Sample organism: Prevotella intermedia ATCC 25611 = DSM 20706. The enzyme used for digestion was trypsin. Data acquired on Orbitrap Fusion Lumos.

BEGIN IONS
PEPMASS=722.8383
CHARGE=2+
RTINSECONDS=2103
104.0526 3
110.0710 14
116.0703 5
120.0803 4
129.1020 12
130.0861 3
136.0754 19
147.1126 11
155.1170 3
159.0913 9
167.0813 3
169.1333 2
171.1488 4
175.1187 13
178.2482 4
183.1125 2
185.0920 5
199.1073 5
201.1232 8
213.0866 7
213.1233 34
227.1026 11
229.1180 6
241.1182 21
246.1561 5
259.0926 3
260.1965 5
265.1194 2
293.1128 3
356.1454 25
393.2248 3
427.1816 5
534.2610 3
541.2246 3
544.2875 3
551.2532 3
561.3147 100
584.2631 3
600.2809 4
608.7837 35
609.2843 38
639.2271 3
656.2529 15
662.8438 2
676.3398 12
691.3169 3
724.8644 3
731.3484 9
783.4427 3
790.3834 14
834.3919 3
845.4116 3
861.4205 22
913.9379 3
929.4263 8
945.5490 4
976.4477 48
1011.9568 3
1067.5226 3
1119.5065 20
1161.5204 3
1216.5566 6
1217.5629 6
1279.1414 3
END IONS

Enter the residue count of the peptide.
It has 13 residues.

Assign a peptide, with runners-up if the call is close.
  LDPE[+14.0157]DANDPAFAR [90%]

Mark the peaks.
imm F 120.08 | y1+ 175.12 | internal-DP-CO 185.09 | a2+ 201.12 | internal-DP 213.09 | internal-PE[+14.0157]-CO 213.12 | b2+ 229.12 | internal-PE[+14.0157] 241.12 | y2+ 246.16 | internal-E[+14.0157]D 259.09 | internal-DPE[+14.0157] 356.15 | y3+ 393.22 | internal-PE[+14.0157]DA 427.18 | internal-PE[+14.0157]DAN 541.22 | y5-NH3+ 544.29 | y10-H2O++ 551.25 | y5+ 561.31 | y11++ 608.78 | y11++ iso1 609.28 | internal-PE[+14.0157]DAND 656.25 | y6+ 676.34 | y7+ 790.38 | y8+ 861.42 | y9+ 976.45 | y10+ 1119.51 | y11+ 1216.56 | y11+ iso1 1217.56

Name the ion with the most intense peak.
Identity of m/z 561.3147: y5+ - the last 5 residues (PAFAR), charge 1+.